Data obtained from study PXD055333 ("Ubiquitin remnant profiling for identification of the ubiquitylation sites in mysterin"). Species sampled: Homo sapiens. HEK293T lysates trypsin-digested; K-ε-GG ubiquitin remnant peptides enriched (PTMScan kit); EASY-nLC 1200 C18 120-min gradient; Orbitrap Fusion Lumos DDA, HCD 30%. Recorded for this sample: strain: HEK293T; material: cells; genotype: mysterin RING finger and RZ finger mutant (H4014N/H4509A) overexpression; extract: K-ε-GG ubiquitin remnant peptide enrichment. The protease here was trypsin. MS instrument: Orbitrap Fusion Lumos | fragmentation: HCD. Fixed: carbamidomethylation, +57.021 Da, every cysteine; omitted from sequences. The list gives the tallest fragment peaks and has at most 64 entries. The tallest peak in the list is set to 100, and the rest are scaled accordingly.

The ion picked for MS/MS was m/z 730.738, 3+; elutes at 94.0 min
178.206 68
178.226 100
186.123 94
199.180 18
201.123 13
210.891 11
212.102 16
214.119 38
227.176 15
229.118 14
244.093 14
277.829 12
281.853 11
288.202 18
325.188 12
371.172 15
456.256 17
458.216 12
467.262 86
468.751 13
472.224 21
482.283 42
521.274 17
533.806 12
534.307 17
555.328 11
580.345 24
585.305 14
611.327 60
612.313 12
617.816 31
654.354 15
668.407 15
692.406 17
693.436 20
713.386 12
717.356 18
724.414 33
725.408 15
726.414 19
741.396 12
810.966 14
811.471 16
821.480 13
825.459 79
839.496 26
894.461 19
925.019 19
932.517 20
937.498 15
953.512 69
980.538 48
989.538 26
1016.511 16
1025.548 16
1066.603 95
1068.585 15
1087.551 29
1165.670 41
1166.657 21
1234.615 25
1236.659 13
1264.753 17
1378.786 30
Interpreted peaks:
m/z 288.202: y2+
m/z 482.283: y4+
m/z 611.327: y5+
m/z 724.414: y6+
m/z 825.459: y7+
m/z 953.512: y8+
m/z 1066.603: y9+
m/z 533.806: y9++
m/z 1165.670: y10+
m/z 1264.753: y11+
m/z 1378.786: y12+
m/z 810.966: y13++
m/z 925.019: y15++
m/z 214.119: b2+
m/z 1025.548: b8+
m/z 468.751: y8-NH3++
m/z 980.538: y16-NH3++
m/z 186.123: a2+
m/z 201.123: int(DI-CO)
m/z 229.118: int(DI)
m/z 244.093: int(QD)
m/z 456.256: int(K(+114.04)NV)
m/z 555.328: int(K(+114.04)NVV)
m/z 811.471: y13++ isotope
Peptide: NVQDIK(+114.04)NVVLQTLEGHLR, 0.99
Modifications: a diglycine remnant of ubiquitin on K6
Molecular formula: C94H160N30O30
Intensity explained: 48%
Cleavages seen: 13 of 17
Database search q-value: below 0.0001
Species: Homo sapiens